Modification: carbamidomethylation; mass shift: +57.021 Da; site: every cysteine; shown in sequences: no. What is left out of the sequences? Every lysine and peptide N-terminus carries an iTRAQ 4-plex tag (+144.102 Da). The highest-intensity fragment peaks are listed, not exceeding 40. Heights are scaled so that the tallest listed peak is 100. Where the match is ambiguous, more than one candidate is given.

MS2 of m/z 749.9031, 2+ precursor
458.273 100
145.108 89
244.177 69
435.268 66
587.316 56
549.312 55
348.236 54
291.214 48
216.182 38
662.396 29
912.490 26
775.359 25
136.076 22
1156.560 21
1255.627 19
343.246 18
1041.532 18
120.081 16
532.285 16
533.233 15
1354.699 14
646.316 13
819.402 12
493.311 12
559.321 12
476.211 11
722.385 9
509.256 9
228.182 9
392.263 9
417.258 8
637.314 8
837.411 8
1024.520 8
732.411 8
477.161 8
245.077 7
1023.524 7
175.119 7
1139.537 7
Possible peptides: {"VVDEYSLNSGK": 0.99}
Chemical formula: C60[13C]6H107N15[15N]2O22; Calculated mass: 1497.7919 Da; Bond coverage: 9 of 10; Protein's organism: Mus musculus; Precursor neutral mass: 1497.792 Da; Order not fixed by the main ion series: Y5-S6
Fragment matches: 136.076 is imm Y, 145.108 is cleaved tag, 216.182 is a(1), 244.177 is b(1), 245.077 is int. DE, 291.214 is y(1), 343.246 is b(2), 348.236 is y(2), 417.258 is y(3)-H2O, 435.268 is y(3), 458.273 is b(3), 532.285 is y(4)-NH3, 549.312 is y(4), 559.321 is a(4), 587.316 is b(4), 662.396 is y(5), 819.402 is b(6)-H2O, 837.411 is b(6), 912.490 is y(7), 1023.524 is y(8)-H2O, 1024.520 is y(8)-H2O iso1, 1041.532 is y(8), 1139.537 is y(9)-NH3, 1156.560 is y(9), 1255.627 is y(10)

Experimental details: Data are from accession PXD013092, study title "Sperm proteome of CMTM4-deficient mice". Organism: Mus musculus. Conditions of this sample: material: sperm; itraq mix: Cmtm4 knockout and wild type. Digestion was done with trypsin. Source instrument: Q Exactive.